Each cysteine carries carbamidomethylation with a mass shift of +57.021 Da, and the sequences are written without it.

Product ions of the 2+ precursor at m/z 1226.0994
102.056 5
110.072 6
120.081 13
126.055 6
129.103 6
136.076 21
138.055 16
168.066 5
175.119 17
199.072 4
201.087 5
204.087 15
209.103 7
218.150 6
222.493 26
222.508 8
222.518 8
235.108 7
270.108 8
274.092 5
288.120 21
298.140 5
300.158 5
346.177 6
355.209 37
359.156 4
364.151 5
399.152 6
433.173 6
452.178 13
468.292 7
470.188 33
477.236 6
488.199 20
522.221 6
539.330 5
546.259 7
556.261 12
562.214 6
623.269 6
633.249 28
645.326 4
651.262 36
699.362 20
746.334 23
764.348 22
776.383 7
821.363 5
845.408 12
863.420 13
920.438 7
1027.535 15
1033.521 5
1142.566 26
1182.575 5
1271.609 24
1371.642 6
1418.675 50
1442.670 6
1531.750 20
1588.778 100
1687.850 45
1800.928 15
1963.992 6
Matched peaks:
ion	m/z
y2 +AK	218.15
y3 +H	355.21
y4 +I	468.29
y5 +A	539.33
y6 +C	699.36
y9 +TNL	1027.54
y10 +D	1142.57
y11 +E	1271.61
y12 +F	1418.68
y13 +L	1531.75
y14 +G	1588.78
y15 +V	1687.85
y16 +L	1800.93
y17 +Y	1963.99
b2 +EA	201.09
b3 +S	288.12
b5 +EA	488.20
b6 +Y	651.26
b7 +L	764.35
b8 +V	863.42
b9 +G	920.44
b10 +L	1033.52
y1-H2O	129.10
b3-H2O	270.11
b4-H2O	399.15
b5-H2O	470.19
b6-H2O	633.25
b7-H2O	746.33
b8-H2O	845.41
a1	102.06
a6	623.27
int. HA	209.10
int. AY	235.11
int. ASEA	359.16
int. EAY	364.15
int. EAYL	477.24
Imm-H	110.07
Imm-F	120.08
Imm-Y	136.08
Candidate sequences:
  EASEAYLVGLFEDTNLCAIHAK - 99%
Elemental formula: C108H167N27O36S | Monoisotopic mass: 2450.1788 Da | Precursor mass error: +2.2 ppm | Residues the ladder does not order: E1-A2, E4-A5, T14-L16, A21-K22

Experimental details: The sample material stems from Homo sapiens. Recorded for this sample: material: kidney tissue; method: LC-MS/MS, Q Exactive HF. The fragmentation method was HCD.